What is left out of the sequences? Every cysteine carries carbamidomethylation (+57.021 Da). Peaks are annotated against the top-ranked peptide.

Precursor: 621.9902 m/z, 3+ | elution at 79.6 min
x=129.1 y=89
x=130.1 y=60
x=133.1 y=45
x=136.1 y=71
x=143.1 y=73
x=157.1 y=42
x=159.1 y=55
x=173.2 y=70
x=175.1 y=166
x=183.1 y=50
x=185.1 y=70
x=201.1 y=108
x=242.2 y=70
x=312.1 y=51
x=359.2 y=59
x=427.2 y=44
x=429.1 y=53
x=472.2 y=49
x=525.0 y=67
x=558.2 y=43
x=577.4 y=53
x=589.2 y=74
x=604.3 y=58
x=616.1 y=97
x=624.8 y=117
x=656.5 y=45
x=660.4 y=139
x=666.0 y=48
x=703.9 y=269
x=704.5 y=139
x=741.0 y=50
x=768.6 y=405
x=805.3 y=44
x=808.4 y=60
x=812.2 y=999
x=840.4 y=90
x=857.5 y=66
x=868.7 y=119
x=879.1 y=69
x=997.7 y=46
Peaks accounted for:
  812.2 y(15)^2
  768.6 y(14)^2
  703.9 y(13)^2
  175.1 y(1)
  660.4 y(12)^2
  868.7 y(16)^2
  624.8 y(11)^2
  129.1 b(2)
  589.2 y(10)^2
  136.1 imm. Y
  242.2 b(3)
  525.0 y(9)^2
  604.3 y(5)-H2O
  805.3 y(7)-NH3
  157.1 y(1)-H2O
Possible identities:
1. GALSESAAEILAEAGYRR - 99%
Elemental formula: C79H130N24O28 | Precursor mass error: +0.1 ppm | Matched intensity: 63% | Bond coverage: 9 of 17 | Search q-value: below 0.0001 | Protein: ATP phosphoribosyltransferase (hisG, A0QZX1) | Protein positions: 14-31 | Order not shown by the fragments: G1-A2, I10-R17

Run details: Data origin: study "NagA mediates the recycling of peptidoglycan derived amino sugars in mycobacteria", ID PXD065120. The sample material stems from Mycolicibacterium smegmatis. Sample details: material: whole cells; medium: Middlebrook 7H9; time: mid-exponential phase (OD600 0.8); genotype: nagA deletion mutant. The peptides result from digestion with trypsin. The data come from Orbitrap Fusion. MS2 resolution: low (0.5 m/z tolerance).